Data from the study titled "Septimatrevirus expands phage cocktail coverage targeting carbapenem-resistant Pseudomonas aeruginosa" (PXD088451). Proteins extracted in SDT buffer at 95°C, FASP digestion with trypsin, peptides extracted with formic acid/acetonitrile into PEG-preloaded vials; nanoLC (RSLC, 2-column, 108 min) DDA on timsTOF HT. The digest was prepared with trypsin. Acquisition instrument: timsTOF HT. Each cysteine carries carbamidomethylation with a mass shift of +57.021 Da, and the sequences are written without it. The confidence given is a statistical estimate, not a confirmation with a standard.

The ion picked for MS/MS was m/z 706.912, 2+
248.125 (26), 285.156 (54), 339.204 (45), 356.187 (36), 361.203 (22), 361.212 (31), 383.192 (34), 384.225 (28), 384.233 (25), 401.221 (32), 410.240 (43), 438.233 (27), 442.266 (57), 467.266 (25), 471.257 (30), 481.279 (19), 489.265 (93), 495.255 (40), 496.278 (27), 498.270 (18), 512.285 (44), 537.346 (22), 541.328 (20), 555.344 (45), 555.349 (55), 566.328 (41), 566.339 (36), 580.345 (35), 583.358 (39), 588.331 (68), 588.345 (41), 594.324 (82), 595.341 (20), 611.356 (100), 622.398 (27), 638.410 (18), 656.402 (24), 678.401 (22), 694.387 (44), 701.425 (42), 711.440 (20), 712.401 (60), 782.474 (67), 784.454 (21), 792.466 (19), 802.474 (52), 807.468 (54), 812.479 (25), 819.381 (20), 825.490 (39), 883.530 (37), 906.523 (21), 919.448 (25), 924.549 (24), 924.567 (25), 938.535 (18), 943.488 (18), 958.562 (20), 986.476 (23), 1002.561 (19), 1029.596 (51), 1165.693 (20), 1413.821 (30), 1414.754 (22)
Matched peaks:
248.13: y2 +TQ
361.21: y3 +L
489.27: y4 +Q
588.33: y5 +V
701.43: y6 +I
802.47: y7 +T
958.56: y9 +GV
1029.60: y10 +A
285.16: b3 +GNL
384.23: b4 +V
512.29: b6 +AG
611.36: b7 +V
712.40: b8 +T
825.49: b9 +I
924.55: b10 +V
1165.69: b12 +QL
471.26: y4-H2O
784.45: y7-H2O
883.53: y8-H2O
438.23: b5-NH3
495.26: b6-NH3
594.32: b7-NH3
694.39: b8-H2O
807.47: b9-H2O
583.36: a7
442.27: int(TIVQ)
Interpretation: GNLVAGVTIVQLTQ
P(correct): 99%
Mods: none
Monoisotopic mass: 1411.8035 Da
Intensity explained: 52%
Bond coverage: 10 of 13
Protein: Virion protein (A0A6M4B7P5)
Location: 198-211
Measured neutral mass: 1411.809 Da
Specificity: one end was not made by the enzyme